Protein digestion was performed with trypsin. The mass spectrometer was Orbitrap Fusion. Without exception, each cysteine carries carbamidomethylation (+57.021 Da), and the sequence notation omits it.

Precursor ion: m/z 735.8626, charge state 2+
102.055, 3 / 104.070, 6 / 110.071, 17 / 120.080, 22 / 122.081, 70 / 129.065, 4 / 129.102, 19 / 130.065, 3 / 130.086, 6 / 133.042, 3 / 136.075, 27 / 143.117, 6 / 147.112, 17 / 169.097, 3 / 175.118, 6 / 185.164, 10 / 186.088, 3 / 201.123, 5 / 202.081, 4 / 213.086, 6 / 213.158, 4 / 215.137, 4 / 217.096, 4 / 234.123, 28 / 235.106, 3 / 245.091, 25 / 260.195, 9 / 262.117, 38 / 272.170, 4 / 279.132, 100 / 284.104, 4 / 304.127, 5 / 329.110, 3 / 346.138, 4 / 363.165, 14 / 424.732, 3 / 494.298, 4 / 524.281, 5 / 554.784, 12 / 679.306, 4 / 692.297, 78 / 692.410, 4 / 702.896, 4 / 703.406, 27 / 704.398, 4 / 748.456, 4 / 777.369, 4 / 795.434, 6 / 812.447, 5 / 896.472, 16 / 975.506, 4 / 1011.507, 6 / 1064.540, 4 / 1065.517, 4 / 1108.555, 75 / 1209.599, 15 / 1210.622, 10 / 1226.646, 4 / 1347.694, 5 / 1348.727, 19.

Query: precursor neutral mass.
In daltons, 1469.711, from (m/z − 1.00728) × 2.

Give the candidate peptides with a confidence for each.
NFTPDTGTLSVYR
Match probability: 99%

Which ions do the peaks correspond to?
1108.555 is y10, 262.117 is b2, 234.123 is a2, 136.075 is Imm-Y, 245.091 is b2-NH3, 120.080 is Imm-F, 896.472 is y8, 1209.599 is y11, 363.165 is b3, 554.784 is y10++, 175.118 is y1, 795.434 is y7, 1011.507 is y9, 524.281 is y4, 346.138 is b3-NH3

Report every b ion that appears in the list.
b2 and b3.

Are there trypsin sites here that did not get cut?
Missed cleavages: none.